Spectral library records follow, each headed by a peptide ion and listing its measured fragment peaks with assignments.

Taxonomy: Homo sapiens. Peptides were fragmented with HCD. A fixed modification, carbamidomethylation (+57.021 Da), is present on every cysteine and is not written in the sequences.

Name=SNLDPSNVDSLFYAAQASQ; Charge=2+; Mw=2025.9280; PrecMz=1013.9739
* 115.051;44
* 120.082;245 = imm. F
* 129.067;34 = y(1)-H2O
* 130.050;317 = y(1)-NH3
* 130.058;25
* 136.076;485 = imm. Y
* 136.800;33
* 143.082;51 = int AA
* 147.077;769 = y(1)
* 157.062;49
* 182.094;50
* 183.077;60
* 185.056;36 = b(2)-NH3
* 185.093;94 = int PS
* 199.071;67
* 200.104;440 = int AQ
* 201.963;35
* 202.083;835 = b(2)
* 213.087;324 = int DP
* 216.098;84 = y(2)-H2O
* 217.083;197 = y(2)-NH3
* 234.109;999 = y(2)
* 235.109;201 = int YA
* 253.120;84
* 270.108;56
* 270.146;47
* 271.141;439 = int AAQ
* 277.118;187
* 281.124;58 = int PSN-H2O
* 284.010;104
* 287.136;322 = y(3)-H2O
* 287.164;42
* 288.689;40
* 293.109;42
* 298.140;89 = b(3)-NH3
* 299.136;97 = int PSN
* 305.146;445 = y(3)
* 313.025;105
* 315.167;237 = b(3)
* 316.157;42
* 340.204;57
* 341.145;86
* 342.176;107 = int AAQA
* 342.214;58
* 358.175;71 = int AQAS
* 370.210;183
* 376.151;315
* 382.177;76 = int FYA
* 384.186;64
* 398.205;254 = int PSNV
* 412.185;65 = b(4)-H2O
* 413.165;75 = b(4)-NH3
* 415.192;230 = y(4)-H2O
* 429.211;68
* 430.192;391 = b(4)
* 433.205;321 = y(4)
* 465.200;351
* 466.198;54
* 475.442;55
* 496.991;103
* 504.243;238 = y(5)
* 505.238;85
* 509.995;425
* 513.231;323 = int PSNVD
* 556.401;55
* 575.280;194 = y(6)
* 600.264;60 = int PSNVDS
* 652.317;66
* 670.306;68
* 695.336;69
* 696.325;70
* 713.344;68
* 724.969;91
* 728.322;93 = b(7)
* 738.340;231 = y(7)
* 810.367;274 = b(8)-NH3
* 827.395;399 = b(8)
* 860.403;77
* 975.458;67
* 987.439;176
* 997.431;67
* 1125.516;100 = b(11)-NH3
* 1126.540;77
* 1142.527;230 = b(11)
* 1143.549;181
* 1271.590;87 = b(12)-H2O
* 1289.607;281 = b(12)
* 1290.631;103
* 1299.634;250 = y(12)
* 1300.180;435
$$$$
Posterior probability: 99%